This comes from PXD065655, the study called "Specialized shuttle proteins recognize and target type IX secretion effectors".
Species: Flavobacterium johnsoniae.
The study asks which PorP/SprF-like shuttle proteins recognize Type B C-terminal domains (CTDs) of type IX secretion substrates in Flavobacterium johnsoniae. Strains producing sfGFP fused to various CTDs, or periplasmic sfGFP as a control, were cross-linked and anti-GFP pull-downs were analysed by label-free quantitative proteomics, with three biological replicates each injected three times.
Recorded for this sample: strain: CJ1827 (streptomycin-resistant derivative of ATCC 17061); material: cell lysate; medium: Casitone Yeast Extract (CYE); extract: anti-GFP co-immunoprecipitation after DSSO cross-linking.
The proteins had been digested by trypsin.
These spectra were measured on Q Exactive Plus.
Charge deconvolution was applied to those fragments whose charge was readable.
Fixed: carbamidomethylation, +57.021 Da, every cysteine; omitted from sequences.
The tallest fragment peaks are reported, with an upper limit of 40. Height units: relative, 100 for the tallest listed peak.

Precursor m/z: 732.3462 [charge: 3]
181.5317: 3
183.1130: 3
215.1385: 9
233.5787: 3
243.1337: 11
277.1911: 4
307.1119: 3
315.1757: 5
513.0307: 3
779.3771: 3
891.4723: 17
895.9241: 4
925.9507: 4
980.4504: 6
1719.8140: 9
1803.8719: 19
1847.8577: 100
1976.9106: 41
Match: no peptide assigned
Precursor neutral mass: 2194.017 Da